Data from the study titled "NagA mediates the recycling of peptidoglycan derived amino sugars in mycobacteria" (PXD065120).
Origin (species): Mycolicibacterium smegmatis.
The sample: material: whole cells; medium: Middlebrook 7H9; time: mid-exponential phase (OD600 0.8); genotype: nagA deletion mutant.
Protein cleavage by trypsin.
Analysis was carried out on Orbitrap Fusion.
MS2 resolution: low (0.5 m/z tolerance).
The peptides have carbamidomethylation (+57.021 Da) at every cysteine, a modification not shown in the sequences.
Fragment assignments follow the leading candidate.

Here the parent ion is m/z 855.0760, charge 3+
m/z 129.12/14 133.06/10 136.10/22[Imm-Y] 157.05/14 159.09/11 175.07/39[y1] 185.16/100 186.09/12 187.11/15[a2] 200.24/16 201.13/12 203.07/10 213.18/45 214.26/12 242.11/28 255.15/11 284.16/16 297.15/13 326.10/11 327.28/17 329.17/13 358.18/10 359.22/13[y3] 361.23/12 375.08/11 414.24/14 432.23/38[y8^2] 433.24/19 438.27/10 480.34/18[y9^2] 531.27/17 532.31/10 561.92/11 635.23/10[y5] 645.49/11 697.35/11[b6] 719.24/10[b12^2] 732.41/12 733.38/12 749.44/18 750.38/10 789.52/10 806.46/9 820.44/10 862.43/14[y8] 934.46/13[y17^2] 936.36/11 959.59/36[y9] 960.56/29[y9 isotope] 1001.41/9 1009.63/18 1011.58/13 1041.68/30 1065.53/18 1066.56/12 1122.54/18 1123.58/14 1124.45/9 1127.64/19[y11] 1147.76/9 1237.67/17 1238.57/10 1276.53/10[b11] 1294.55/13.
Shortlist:
1) LTDDDHTYTDVCPAPGGIIYALR - 90%
Modified residues: only the fixed ones
Chemical formula: C112H171N29O38S
Calculated mass: 2562.2061 Da
Precursor error: +0.0 ppm
Bonds covered: 8 of 22
Species: Mycolicibacterium smegmatis